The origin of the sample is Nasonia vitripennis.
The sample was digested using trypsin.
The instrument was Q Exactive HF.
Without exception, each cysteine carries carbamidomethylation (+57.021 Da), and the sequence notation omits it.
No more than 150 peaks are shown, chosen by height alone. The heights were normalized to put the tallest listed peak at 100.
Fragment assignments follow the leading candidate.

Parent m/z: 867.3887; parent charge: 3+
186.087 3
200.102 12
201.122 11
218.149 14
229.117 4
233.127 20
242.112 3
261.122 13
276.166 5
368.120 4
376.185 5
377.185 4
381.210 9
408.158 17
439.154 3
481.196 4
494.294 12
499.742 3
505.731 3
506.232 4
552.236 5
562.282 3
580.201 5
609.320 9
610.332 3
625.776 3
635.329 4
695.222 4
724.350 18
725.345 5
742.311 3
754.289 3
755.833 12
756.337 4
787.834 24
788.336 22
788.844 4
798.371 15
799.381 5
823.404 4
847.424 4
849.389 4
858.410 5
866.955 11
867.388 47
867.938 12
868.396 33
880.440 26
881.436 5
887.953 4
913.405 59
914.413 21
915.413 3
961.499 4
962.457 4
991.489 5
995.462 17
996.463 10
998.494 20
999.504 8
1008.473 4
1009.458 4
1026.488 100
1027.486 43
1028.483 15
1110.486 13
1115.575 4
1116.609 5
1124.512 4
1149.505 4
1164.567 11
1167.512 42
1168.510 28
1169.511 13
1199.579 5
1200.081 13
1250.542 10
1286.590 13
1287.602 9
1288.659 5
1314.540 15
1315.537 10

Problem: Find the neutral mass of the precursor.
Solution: The neutral mass is 2599.144 Da, from (m/z − 1.00728) × 3.

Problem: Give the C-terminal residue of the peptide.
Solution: K (lysine).

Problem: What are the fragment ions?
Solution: 201.122 is a2 | 218.149 is y2 | 229.117 is b2 | 233.127 is PY-CO internal | 261.122 is PY internal | 368.120 is HDD internal | 376.185 is b3 | 381.210 is y3 | 408.158 is PYM(+15.99) internal | 439.154 is AHDD internal | 494.294 is y4 | 562.282 is b10^2+ | 580.201 is PYM(+15.99)GD internal | 609.320 is y5 | 724.350 is y6 | 755.833 is y14-CH4SO^2+ | 756.337 is y14-CH4SO^2+ isotope | 787.834 is y14^2+ | 788.336 is y14^2+ isotope | 788.844 is y14^2+ 2nd isotope | 798.371 is b7 | 799.381 is b7 isotope | 823.404 is y7 | 867.388 is precursor^3+ | 880.440 is y8 | 881.436 is y8 isotope | 913.405 is b8 | 914.413 is b8 isotope | 915.413 is b8 2nd isotope | 995.462 is y9 | 996.463 is y9 isotope | 998.494 is a9 | 999.504 is a9 isotope | 1008.473 is b9-H2O | 1026.488 is b9 | 1027.486 is b9 isotope | 1028.483 is b9 2nd isotope | 1110.486 is y10 | 1149.505 is y11-H2O | 1167.512 is y11 | 1168.510 is y11 isotope | 1169.511 is y11 2nd isotope | 1250.542 is y12-CH4SO | 1286.590 is b11 | 1287.602 is b11 isotope | 1314.540 is y12 | 1315.537 is y12 isotope

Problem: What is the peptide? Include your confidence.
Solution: IDFVAHDDIPYM(+15.99)GDDGVDDLYAK
Probability correct: 99%

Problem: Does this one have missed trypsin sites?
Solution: Missed cleavages: none.

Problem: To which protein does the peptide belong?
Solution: choline-phosphate cytidylyltransferase (A0A7M7H7C6), residues 228 to 250 (not unique: other genes encoding it, 5).

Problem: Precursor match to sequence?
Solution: The deviation from the calculated m/z of 867.3881 is +0.7 ppm.

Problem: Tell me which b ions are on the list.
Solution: b2, b3, b7, b8, b9, b10 and b11.